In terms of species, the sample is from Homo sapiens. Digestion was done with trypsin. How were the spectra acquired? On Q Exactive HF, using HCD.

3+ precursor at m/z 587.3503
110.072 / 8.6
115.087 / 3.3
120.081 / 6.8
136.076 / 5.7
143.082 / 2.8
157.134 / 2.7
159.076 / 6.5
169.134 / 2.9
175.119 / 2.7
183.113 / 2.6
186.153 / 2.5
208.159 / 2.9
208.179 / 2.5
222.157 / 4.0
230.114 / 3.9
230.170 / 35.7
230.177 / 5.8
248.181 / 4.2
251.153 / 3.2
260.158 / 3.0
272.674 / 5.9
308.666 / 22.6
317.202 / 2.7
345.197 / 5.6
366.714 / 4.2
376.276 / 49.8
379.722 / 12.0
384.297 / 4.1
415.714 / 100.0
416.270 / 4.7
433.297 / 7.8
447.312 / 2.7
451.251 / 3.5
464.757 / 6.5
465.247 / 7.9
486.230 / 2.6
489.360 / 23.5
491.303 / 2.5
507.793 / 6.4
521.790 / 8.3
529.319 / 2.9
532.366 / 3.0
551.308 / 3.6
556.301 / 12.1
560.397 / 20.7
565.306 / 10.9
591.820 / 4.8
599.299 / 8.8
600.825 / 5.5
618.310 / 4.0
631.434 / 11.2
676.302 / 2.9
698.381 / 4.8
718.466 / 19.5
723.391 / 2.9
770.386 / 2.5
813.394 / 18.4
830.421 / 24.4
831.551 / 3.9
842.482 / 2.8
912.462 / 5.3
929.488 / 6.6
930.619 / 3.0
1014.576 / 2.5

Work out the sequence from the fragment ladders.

Precursor neutral mass is 1759.029 Da (m/z 587.3503, charge state 3+).

The y series goes from the C-terminus, and its starting value is water plus a proton (19.018):
y1 376.276: +357.258 = K(+229.16)
y2 489.360: +113.084 = L/I
y3 560.397: +71.037 = A
y4 631.434: +71.037 = A
y5 718.466: +87.032 = S
y6 831.551: +113.085 = L/I
y7 930.619: +99.068 = V
Subtracting the last y ion from MH+: 829.42 = an open gap

Here is the b series, read from the N-terminus and starting from a proton (1.007):
b1 345.197: +344.190 = D with the terminal +229.16
b 830.421: +485.224 = an open gap
b 929.488: +99.067 = V

Sequence with mass gaps: [TMT6plex]-D(485.224 Da)VLSAALK[TMT6plex]. Read L as L or I.

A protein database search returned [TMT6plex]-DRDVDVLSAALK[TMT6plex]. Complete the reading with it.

485.224 Da is RDVD, whose residues add up to 485.223.
Peptide mass: 1759.025 Da (calculated).

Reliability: 99%
Ion assignments:
  376.276 y1
  489.360 y2
  560.397 y3
  631.434 y4
  718.466 y5
  831.551 y6
  930.619 y7
  345.197 b1
  251.153 b2++
  308.666 b3++
  830.421 b5
  415.714 b5++
  929.488 b6
  465.247 b6++
  521.790 b7++
  565.306 b8++
  600.825 b9++
  599.299 b3-NH3
  813.394 b5-NH3
  912.462 b6-NH3
  556.301 b8-H2O++
  591.820 b9-H2O++
  317.202 a1
  115.087 int. AA-CO
  143.082 int. AA
  159.076 int. SA
  230.114 int. SAA
  486.230 int. RDVD
  230.170 whole tag